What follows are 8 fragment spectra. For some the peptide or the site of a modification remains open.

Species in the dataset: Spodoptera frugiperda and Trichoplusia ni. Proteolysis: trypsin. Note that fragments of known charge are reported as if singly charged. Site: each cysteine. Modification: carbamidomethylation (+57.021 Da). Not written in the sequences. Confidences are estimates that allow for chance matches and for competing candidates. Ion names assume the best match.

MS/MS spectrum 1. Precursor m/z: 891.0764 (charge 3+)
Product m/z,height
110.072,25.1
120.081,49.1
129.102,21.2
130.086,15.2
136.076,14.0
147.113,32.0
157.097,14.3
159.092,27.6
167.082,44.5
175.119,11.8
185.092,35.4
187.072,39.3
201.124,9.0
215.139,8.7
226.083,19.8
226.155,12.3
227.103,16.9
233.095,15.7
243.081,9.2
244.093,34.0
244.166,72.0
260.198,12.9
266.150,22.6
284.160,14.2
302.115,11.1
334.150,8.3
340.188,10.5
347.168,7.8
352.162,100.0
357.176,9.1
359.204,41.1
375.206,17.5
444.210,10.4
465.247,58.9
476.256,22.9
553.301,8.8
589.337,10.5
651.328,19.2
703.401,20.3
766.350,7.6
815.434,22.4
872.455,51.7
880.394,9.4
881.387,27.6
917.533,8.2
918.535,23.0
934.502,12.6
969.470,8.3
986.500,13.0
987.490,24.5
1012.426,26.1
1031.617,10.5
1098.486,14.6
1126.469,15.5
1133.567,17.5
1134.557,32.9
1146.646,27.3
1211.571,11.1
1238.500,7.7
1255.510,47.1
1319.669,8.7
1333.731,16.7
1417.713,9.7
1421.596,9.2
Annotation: y(1) = 147.113 | y(2) = 244.166 | y(3) = 375.206 | y(4) = 476.256 | y(5) = 589.337 | y(7) = 815.434 | y(8) = 872.455 | y(9) = 986.500 | y(10) = 1133.567 | y(12) = 1319.669 | b(3) = 352.162 | b(4) = 465.247 | b(5) = 651.328 | b(6) = 766.350 | b(7) = 881.387 | b(8) = 1012.426 | b(9) = 1126.469 | b(10) = 1255.510 | b(19)++ = 1098.486 | y(1)-H2O = 129.102 | y(1)-NH3 = 130.086 | y(2)-H2O = 226.155 | y(9)-NH3 = 969.470 | b(3)-H2O = 334.150 | b(12)-H2O = 1421.596 | PS-CO internal = 157.097 | PS-H2O internal = 167.082 | PS internal = 185.092 | IT internal = 215.139 | NE-H2O internal = 226.083 | EP internal = 227.103 | TM internal = 233.095 | NE internal = 244.093 | PSV-H2O internal = 266.150 | PSV internal = 284.160 | WN[Deamidated] internal = 302.115 | PEI internal = 340.188 | imm(H) = 110.072 | imm(F) = 120.081 | imm(W) = 159.092
Putative IDs:
1) DVHIWN[Deamidated]DMNEPSVFNGPEITMPK - 95%
Chemical formula: C118H175N29O38S2; Calculated monoisotopic mass: 2670.2094 Da; Precursor mass error: -0.8 ppm; Bond coverage: 18 of 22; Residues the ladder does not order: D1-H3, S12-V13, P17-E18

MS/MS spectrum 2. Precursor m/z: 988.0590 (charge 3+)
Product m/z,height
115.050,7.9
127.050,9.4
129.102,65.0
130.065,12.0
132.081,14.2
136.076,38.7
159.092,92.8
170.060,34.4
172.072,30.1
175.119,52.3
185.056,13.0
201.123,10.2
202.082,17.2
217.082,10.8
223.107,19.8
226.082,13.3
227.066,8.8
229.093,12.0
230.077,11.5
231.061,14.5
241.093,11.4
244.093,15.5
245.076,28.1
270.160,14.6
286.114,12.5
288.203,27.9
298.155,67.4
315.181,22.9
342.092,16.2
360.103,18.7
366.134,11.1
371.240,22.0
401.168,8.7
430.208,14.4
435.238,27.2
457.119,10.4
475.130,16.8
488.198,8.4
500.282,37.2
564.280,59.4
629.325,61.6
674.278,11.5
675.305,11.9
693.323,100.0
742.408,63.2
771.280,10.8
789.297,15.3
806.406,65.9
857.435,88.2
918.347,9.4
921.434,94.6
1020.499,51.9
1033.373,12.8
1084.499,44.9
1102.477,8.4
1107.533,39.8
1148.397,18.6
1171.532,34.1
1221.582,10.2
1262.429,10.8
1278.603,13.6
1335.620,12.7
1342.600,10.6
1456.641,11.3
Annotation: y(1) = 175.119 | y(2) = 288.203 | y(3) = 435.238 | y(4) = 564.280 | y(5) = 693.323 | y(6) = 806.406 | y(7) = 921.434 | y(8) = 1084.499 | y(9) = 1171.532 | y(11) = 1342.600 | y(13) = 1456.641 | b(2) = 315.181 | b(3) = 430.208 | b(5) = 674.278 | b(6) = 789.297 | b(7) = 918.347 | b(8) = 1033.373 | b(9) = 1148.397 | y(3)-CH4SO = 371.240 | y(4)-CH4SO = 500.282 | y(5)-CH4SO = 629.325 | y(6)-CH4SO = 742.408 | y(7)-CH4SO = 857.435 | y(8)-CH4SO = 1020.499 | y(9)-CH4SO = 1107.533 | y(11)-CH4SO = 1278.603 | y(12)-CH4SO = 1335.620 | b(2)-NH3 = 298.155 | GG internal = 115.050 | NG internal = 172.072 | NS internal = 202.082 | DE-CO internal = 217.082 | NE-H2O internal = 226.082 | DE-H2O internal = 227.066 | NGG internal = 229.093 | DN internal = 230.077 | DD internal = 231.061 | NE internal = 244.093 | DE internal = 245.076 | NGGG internal = 286.114 | DED-H2O internal = 342.092 | DED internal = 360.103 | DEDD internal = 475.130 | KDED internal = 488.198 | imm(Y) = 136.076 | imm(W) = 159.092
Putative IDs:
1) WKDEDDEDDNENGGGNSYDIEEM[Oxidation]LR via the M+1 peak - 95%
Chemical formula: C119H173N33O54S; Calculated monoisotopic mass: 2960.1526 Da; Bond coverage: 18 of 24; From protein: SFRICE_021755 (LOC118269919, A0A2H1WE07); Protein positions: 111-135; Residues the ladder does not order: W1-K2, E4-D5, N10-N12, G15-N16

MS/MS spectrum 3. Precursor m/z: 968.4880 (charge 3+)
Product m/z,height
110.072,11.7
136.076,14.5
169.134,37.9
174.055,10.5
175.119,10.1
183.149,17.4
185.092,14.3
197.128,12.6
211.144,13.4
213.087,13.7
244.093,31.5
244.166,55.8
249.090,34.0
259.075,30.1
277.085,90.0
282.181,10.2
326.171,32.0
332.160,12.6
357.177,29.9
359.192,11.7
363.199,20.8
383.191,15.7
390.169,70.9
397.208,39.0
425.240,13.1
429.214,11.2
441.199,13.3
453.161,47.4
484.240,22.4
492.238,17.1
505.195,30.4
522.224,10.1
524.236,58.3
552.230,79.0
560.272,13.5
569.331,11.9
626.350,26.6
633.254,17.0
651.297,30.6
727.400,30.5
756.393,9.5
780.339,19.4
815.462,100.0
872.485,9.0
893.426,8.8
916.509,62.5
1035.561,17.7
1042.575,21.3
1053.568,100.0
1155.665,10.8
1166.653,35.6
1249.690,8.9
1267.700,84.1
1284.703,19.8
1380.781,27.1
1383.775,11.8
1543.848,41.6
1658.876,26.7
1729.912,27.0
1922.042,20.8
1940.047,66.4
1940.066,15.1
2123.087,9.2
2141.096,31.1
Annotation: y(1) = 175.119 | y(3) = 363.199 | y(4) = 492.238 | y(7) = 815.462 | y(8) = 916.509 | y(9) = 1053.568 | y(10) = 1166.653 | y(11) = 1267.700 | y(12) = 1380.781 | y(13) = 1543.848 | y(14) = 1658.876 | y(15) = 1729.912 | y(17) = 1940.047 | b(2) = 277.085 | b(3) = 390.169 | b(4) = 505.195 | b(5) = 633.254 | y(9)-H2O = 1035.561 | y(11)-H2O = 1249.690 | y(17)-H2O = 1922.042 | y(18)-NH3 = 2141.096 | b(2)-CH4SO = 213.087 | b(2)-H2O = 259.075 | b(3)-CH4SO = 326.171 | b(4)-CH4SO = 441.199 | a(2) = 249.090 | PL-CO internal = 183.149 | PL internal = 211.144 | DQ internal = 244.093 | PLA internal = 282.181 | IW[Dioxidation] internal = 332.160 | LDQ internal = 357.177 | PLAD internal = 397.208 | IW[Dioxidation]P internal = 429.214 | PLADY internal = 560.272 | imm(H) = 110.072 | imm(Y) = 136.076
Putative IDs:
1) M[Oxidation]ELDQIW[Dioxidation]PLADYITLHTPLIESTR - 90%
Chemical formula: C130H203N31O42S; Calculated monoisotopic mass: 2902.4423 Da; Precursor mass error: -0.0 ppm; Bond coverage: 17 of 23; Residues the ladder does not order: M1-E2, I6-W7, P8-L9, P18-I20, S22-T23

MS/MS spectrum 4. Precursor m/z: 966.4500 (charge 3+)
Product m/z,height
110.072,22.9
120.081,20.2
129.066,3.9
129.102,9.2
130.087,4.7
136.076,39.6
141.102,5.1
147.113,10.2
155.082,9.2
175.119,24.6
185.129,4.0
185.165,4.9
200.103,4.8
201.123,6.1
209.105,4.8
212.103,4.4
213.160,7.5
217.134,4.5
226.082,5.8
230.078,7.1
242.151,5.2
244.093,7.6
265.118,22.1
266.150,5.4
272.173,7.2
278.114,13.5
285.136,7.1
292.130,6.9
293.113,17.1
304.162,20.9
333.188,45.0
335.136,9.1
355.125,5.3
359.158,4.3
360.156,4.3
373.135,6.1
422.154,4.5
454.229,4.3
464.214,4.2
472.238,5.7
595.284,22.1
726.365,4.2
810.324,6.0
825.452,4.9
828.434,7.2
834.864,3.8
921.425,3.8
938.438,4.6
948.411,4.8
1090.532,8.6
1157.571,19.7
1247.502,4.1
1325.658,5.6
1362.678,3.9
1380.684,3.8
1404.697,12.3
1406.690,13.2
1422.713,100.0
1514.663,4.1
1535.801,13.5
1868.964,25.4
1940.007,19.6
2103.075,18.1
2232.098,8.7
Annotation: y(1) = 175.119 | y(3) = 333.188 | y(5) = 595.284 | y(10) = 1157.571 | y(12) = 1325.658 | y(13) = 1422.713 | y(14) = 1535.801 | y(17) = 1868.964 | y(18) = 1940.007 | y(19) = 2103.075 | y(20) = 2232.098 | b(2) = 293.113 | b(3) = 422.154 | y(13)-H2O = 1404.697 | a(2) = 265.118 | AG internal = 129.066 | EN-H2O internal = 226.082 | EN internal = 244.093 | PPA internal = 266.150 | YAG internal = 292.130 | EEN-H2O internal = 355.125 | PDF internal = 360.156 | EEN internal = 373.135 | imm(F) = 120.081 | imm(Y) = 136.076
Putative IDs:
1) YEENEEYAGYIIPPAPPRPDFDASR via the M+1 peak - 70%
2) YEEN[Deamidated]EEYAGYIIPPAPPRPDFDASR - 25%
Deamidation and a 13C precursor both add about 1 Da.

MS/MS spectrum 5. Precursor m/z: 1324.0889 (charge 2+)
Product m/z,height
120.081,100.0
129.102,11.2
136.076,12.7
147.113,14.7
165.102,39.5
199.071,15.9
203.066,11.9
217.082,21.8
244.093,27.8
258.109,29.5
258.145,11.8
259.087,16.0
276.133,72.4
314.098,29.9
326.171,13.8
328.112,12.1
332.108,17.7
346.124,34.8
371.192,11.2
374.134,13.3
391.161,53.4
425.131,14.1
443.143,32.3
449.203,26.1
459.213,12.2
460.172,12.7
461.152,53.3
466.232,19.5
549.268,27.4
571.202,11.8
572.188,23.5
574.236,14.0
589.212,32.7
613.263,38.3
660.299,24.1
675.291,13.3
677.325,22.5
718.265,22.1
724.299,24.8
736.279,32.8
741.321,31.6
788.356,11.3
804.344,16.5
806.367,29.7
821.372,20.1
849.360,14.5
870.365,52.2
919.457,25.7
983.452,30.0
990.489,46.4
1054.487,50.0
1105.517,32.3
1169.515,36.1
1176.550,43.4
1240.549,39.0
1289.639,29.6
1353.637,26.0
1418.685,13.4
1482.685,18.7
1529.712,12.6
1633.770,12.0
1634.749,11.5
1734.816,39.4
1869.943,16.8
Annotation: y(1) = 147.113 | y(3) = 466.232 | y(4) = 613.263 | y(5) = 741.321 | y(6) = 870.365 | y(7) = 983.452 | y(8) = 1054.487 | y(9) = 1169.515 | y(10) = 1240.549 | y(11) = 1353.637 | y(11)++ = 677.325 | y(12) = 1482.685 | b(2) = 276.133 | b(3) = 391.161 | b(6) = 736.279 | b(7) = 849.360 | y(1)-H2O = 129.102 | y(2)-H2O = 258.145 | y(3)-NH3 = 449.203 | y(4)-CH4SO = 549.268 | y(5)-NH3 = 724.299 | y(6)-CH4SO = 806.367 | y(7)-CH4SO = 919.457 | y(8)-CH4SO = 990.489 | y(9)-CH4SO = 1105.517 | y(10)-CH4SO = 1176.550 | y(11)-CH4SO = 1289.639 | y(12)-CH4SO = 1418.685 | y(14)-CH4SO = 1633.770 | y(15)-CH4SO = 1734.816 | b(3)-NH3 = 374.134 | b(6)-H2O = 718.265 | a(7) = 821.372 | SE-H2O internal = 199.071 | DS internal = 203.066 | SE internal = 217.082 | QD internal = 244.093 | QE internal = 258.109 | DSE-H2O internal = 314.098 | SEE-H2O internal = 328.112 | DSE internal = 332.108 | SEE internal = 346.124 | QEL internal = 371.192 | DSEE internal = 461.152 | imm(F) = 120.081
Putative IDs:
1) FQDSEEITSQELADALEQM[Oxidation]W[Trp->Kynurenin]EK - 90%
Chemical formula: C112H171N27O45S; Calculated monoisotopic mass: 2646.1643 Da; Precursor mass error: -0.4 ppm; Bond coverage: 15 of 21; Residues the ladder does not order: F1-Q2, S4-E6, T8-Q10, W20-E21

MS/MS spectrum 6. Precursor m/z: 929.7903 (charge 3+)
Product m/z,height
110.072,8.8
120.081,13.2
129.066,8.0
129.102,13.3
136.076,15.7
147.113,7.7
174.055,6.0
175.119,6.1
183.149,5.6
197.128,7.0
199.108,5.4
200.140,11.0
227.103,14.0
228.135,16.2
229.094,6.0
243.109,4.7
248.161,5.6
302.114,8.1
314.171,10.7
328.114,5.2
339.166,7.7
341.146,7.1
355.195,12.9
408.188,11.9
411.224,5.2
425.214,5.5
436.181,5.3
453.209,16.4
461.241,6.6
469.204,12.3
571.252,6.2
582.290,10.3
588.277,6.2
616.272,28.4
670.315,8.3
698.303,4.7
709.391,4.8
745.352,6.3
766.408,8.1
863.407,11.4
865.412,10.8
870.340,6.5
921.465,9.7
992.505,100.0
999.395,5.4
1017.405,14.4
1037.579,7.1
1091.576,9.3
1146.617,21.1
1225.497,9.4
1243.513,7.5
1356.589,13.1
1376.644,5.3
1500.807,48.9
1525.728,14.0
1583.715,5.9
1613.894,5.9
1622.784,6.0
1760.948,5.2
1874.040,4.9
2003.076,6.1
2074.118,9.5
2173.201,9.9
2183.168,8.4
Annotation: y(1) = 147.113 | y(2) = 248.161 | y(3) = 411.224 | y(6) = 766.408 | y(8) = 992.505 | y(9) = 1091.576 | b(6) = 870.340 | b(7) = 1017.405 | b(9) = 1243.513 | b(10) = 1356.589 | b(12) = 1583.715 | y(1)-H2O = 129.102 | b(2)-H2O = 302.114 | b(7)-H2O = 999.395 | b(9)-H2O = 1225.497 | PEN internal = 341.146 | PENQ internal = 469.204 | PENQL internal = 582.290 | PENQLY internal = 745.352 | imm(H) = 110.072 | imm(F) = 120.081 | imm(Y) = 136.076
Putative IDs:
1) EW[Trp->Kynurenin]YSYHFPELINIVPENQLYTK - 85%
Chemical formula: C132H187N29O38; Calculated monoisotopic mass: 2786.3592 Da; Precursor mass error: -3.6 ppm; Bond coverage: 11 of 21; Residues the ladder does not order: E1-H6, P8-E9, I11-N12, P15-E16, N17-L19

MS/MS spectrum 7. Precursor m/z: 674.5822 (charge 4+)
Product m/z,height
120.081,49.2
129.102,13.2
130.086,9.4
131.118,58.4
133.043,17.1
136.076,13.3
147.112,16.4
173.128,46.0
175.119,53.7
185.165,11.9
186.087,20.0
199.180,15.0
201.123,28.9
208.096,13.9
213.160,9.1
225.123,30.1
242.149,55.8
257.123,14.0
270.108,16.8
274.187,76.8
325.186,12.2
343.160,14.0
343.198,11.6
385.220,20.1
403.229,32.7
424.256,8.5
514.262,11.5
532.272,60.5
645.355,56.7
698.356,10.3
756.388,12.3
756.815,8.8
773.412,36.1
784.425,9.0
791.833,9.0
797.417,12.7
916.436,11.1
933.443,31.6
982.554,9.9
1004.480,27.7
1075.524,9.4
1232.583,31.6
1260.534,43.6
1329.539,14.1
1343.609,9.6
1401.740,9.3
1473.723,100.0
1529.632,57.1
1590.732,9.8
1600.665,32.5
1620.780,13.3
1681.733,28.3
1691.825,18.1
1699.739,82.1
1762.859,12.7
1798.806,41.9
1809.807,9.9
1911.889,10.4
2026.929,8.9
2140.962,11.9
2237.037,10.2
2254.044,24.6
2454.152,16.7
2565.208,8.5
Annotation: y(1) = 175.119 | y(2) = 274.187 | y(3) = 403.229 | y(4) = 532.272 | y(5) = 645.355 | y(6) = 773.412 | y(7) = 933.443 | y(8) = 1004.480 | y(9) = 1075.524 | y(13) = 1529.632 | y(14) = 1600.665 | y(15) = 1699.739 | y(16) = 1798.806 | y(17) = 1911.889 | y(19) = 2140.962 | y(20) = 2254.044 | y(22) = 2454.152 | b(2) = 242.149 | b(3) = 343.198 | b(7) = 784.425 | b(14) = 1473.723 | b(15) = 1620.780 | b(16) = 1691.825 | b(17) = 1762.859 | y(3)-H2O = 385.220 | y(4)-H2O = 514.262 | y(6)-NH3 = 756.388 | y(14)-H2O++ = 791.833 | y(15)-H2O = 1681.733 | y(23)-NH3 = 2565.208 | b(2)-NH3 = 225.123 | b(3)-H2O = 325.186 | b(4)-H2O = 424.256 | TV-CO internal = 173.128 | VL-CO internal = 185.165 | TV internal = 201.123 | VL internal = 213.160 | LDN internal = 343.160 | imm(F) = 120.081 | imm(C(cam)) = 133.043
Putative IDs:
1) LQTVLDNLVVAPGDFAACQLEEVR with a calcium ion in place of two protons (+37.947 Da); the site is not settled - 90%

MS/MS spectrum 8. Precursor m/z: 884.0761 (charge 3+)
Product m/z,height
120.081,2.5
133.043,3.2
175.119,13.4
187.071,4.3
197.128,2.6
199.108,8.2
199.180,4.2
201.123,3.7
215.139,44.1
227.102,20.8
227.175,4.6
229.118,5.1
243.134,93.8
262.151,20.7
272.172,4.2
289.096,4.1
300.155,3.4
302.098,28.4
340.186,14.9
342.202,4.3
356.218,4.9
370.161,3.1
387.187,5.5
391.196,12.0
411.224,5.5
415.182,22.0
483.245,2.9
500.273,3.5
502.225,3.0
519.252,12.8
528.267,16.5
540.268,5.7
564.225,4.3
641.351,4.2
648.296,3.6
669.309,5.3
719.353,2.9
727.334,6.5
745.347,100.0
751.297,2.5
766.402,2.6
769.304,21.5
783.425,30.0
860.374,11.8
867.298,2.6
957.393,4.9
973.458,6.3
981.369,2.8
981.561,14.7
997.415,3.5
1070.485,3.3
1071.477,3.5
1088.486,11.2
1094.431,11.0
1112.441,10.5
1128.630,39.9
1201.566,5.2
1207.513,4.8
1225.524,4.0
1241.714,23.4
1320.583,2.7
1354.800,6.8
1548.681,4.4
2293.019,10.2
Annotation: y(1) = 175.119 | y(2) = 262.151 | y(3) = 391.196 | y(4) = 519.252 | y(5) = 648.296 | y(6) = 745.347 | y(7) = 860.374 | y(8) = 973.458 | y(9) = 1088.486 | y(10) = 1201.566 | b(2) = 243.134 | b(3) = 356.218 | b(6) = 719.353 | y(4)-NH3 = 502.225 | y(6)-H2O = 727.334 | a(2) = 215.139 | PE-CO internal = 199.108 | LI-CO internal = 199.180 | ID-CO internal = 201.123 | PE internal = 227.102 | LI internal = 227.175 | ID internal = 229.118 | CQ internal = 289.096 | EIP internal = 340.186 | LID internal = 342.202 | PE[Cation:Al]LAE internal = 564.225 | imm(C(cam)) = 133.043
Putative IDs:
1) IEIPELAEECQLIDLDPEQESR + an aluminium ion in place of three protons (+23.958 Da) (site open) - 90%